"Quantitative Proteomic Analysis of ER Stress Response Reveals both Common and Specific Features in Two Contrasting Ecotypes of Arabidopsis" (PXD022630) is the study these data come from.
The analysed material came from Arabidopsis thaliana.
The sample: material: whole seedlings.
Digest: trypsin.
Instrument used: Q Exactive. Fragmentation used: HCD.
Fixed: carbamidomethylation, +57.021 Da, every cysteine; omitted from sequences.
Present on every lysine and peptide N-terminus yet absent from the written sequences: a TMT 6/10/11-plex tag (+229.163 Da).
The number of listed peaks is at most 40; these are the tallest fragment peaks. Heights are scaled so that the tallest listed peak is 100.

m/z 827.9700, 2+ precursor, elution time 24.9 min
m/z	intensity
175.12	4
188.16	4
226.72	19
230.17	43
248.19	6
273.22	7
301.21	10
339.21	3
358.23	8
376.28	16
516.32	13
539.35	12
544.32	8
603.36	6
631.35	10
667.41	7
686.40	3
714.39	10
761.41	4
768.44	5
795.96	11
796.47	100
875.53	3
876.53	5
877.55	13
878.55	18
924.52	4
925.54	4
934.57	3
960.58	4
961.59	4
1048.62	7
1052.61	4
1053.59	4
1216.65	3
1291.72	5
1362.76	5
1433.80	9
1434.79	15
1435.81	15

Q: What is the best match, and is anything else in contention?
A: AGWSM[Oxidation]PIQYK [99%]

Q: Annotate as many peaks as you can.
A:
m/z 376.28: y1
m/z 539.35: y2
m/z 667.41: y3
m/z 877.55: y5
m/z 301.21: b1
m/z 358.23: b2
m/z 544.32: b3
m/z 631.35: b4
m/z 960.58: y6-CH4SO
m/z 714.39: b5-CH4SO
m/z 924.52: b7-CH4SO
m/z 273.22: a1
m/z 516.32: a3
m/z 603.36: a4
m/z 795.96: precursor-CH4SO 2+
m/z 339.21: int. PIQ
m/z 230.17: tag ion
m/z 961.59: y6-CH4SO 13C

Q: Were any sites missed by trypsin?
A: It has none.